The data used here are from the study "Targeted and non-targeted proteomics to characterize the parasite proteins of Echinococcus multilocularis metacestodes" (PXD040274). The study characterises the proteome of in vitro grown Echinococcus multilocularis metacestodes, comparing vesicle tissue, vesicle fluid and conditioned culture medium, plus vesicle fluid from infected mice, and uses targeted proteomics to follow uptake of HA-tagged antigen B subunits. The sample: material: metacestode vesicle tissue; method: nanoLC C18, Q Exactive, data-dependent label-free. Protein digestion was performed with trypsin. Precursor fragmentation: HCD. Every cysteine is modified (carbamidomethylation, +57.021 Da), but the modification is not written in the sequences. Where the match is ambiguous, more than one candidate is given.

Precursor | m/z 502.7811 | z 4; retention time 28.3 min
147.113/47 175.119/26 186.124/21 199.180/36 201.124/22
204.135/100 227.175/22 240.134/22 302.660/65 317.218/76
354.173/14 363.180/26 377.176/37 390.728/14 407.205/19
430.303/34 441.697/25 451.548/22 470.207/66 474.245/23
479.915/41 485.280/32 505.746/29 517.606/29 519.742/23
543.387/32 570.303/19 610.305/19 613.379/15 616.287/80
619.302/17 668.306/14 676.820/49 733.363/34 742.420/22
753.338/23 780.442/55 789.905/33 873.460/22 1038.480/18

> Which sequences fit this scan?
RLCADHEGVKADILILGK
Assignment confidence: almost certain, 99%

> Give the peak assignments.
147.113 y1, 186.124 y2-H2O, 199.180 IL-CO internal, 204.135 y2, 227.175 IL internal, 317.218 y3, 377.176 b6++, 430.303 y4, 441.697 b7++, 451.548 b12+++, 470.207 b8++, 519.742 b9++, 543.387 y5, 610.305 b11-H2O++, 616.287 b5, 619.302 b11++, 668.306 b12-NH3++, 676.820 b12++, 733.363 b13++, 753.338 b6, 789.905 b14++, 1038.480 b9

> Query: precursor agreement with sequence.
Expected m/z 502.7807; deviation +0.9 ppm.

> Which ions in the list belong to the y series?
y1, y2, y3, y4 and y5.